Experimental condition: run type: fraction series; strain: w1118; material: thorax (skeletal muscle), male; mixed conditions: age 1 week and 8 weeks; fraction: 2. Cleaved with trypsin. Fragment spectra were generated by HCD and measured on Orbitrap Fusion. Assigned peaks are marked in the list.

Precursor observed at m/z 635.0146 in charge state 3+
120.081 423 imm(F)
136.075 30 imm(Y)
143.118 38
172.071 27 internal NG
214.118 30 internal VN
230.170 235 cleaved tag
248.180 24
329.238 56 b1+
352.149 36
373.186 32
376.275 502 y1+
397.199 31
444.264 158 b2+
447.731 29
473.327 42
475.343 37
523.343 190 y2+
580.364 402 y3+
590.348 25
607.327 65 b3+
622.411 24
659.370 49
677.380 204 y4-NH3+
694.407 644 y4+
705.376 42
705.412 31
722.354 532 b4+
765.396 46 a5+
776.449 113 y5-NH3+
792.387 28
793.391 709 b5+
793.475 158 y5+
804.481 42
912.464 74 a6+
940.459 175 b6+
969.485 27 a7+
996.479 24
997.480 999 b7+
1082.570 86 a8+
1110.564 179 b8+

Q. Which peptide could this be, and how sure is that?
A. [TMT6plex]-VDYDAFGLVNGFK[TMT6plex]
Est. probability: 99%

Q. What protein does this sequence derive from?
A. Dual E2 ubiquitin-conjugating enzyme/E3 ubiquitin-protein ligase BIRC6 (Bruce, A0A0B4KG50), residues 1690 to 1702.